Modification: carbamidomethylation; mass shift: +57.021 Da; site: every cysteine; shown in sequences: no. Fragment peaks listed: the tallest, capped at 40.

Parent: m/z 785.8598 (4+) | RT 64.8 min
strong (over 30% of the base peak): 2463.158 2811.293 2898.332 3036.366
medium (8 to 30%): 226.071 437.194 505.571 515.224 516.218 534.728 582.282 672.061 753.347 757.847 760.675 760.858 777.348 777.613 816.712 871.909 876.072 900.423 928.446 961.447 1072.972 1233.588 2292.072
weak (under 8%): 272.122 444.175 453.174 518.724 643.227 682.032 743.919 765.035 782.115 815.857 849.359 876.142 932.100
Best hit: NQSNAYGNYTTAILDRWHGEGSSNTMPR
Reliability: 0.90
Runners-up: -
Modifications: none
Formula: C132H198N42O46S
Cleavages seen: 10 of 27
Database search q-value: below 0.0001
Species: Flavobacterium johnsoniae
Precursor neutral mass: 3139.410 Da
Stretches of unproven order: N1-Q2, G7-N8, Y9-A12, L14-D15, R16-E20, G21-R28
Interpreted peaks: 444.18 = b4; 505.57 = y13³⁺; 515.22 = b5; 757.85 = y13²⁺; 849.36 = b8; 871.91 = y15²⁺; 876.07 = y23³⁺; 928.45 = y16²⁺; 2292.07 = b20; 2463.16 = y22; 2811.29 = y25; 2898.33 = y26

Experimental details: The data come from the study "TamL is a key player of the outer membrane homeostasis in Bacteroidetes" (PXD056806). Sample source (organism): Flavobacterium johnsoniae. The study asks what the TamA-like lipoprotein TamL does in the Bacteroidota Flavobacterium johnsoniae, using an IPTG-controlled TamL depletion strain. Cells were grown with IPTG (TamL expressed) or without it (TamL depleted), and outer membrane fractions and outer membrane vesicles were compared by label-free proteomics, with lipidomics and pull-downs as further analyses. Experimental condition: medium: CYE medium. Peptides were generated by digestion with trypsin. Mass spectrometer used: timsTOF Pro.